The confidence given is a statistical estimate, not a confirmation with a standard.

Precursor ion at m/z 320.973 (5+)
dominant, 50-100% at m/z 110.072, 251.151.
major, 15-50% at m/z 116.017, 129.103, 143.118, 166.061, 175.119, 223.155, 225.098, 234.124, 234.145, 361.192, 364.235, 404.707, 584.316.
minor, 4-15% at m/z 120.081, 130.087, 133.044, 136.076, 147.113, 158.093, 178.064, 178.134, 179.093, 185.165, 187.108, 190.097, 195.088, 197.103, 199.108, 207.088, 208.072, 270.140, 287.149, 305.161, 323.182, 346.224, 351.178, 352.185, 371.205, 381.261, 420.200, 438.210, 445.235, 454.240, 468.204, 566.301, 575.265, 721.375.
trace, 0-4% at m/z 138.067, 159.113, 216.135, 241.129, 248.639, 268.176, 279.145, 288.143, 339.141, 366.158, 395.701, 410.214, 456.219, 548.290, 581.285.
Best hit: LHLC[+57.0215]GLVSHGGVHSK
ID confidence: 99%
Other candidates: none
PTMs: carbamidomethylation on C4
Calculated mass: 1599.8304 Da
Backbone bonds with an ion: 10 of 14
Taxon: Neurospora crassa
Order not shown by the fragments: L1-H2, C4-G5, G10-V12
Marked peaks: 110.072 immonium H, 251.151 b2, 225.098 int SH, 584.316 y6, 364.235 b3, 129.103 y1-H2O, 361.192 y7++, 404.707 y8++, 234.145 y2, 223.155 a2, 133.044 immonium C(cam), 352.185 y7-H2O++, 371.205 y3, 147.113 y1, 351.178 int HGGV, 130.087 y1-NH3, 207.088 int SH-H2O, 195.088 int HG, 187.108 int VS, 454.240 y9++, 445.235 y9-H2O++, 197.103 int SH-CO, 346.224 b3-H2O, 270.140 y8+++, 721.375 y7, 468.204 int HLC[+57.0215]G, 159.113 int VS-CO, 339.141 int SHGG, 395.701 y8-H2O++, 216.135 y2-H2O, 241.129 y7+++, 581.285 b5

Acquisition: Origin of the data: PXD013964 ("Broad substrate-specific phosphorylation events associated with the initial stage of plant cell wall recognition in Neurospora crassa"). The sample was sourced from Neurospora crassa. Recorded for this sample: strain: FGSC 2489; genotype: wild type; medium: Vogel's salts, pre-grown on 2% sucrose; treatment: D-galacturonic acid + L-rhamnose; dose: 1 mM each; time: 2 minute. Digestion was done with trypsin. Data acquired on Q Exactive.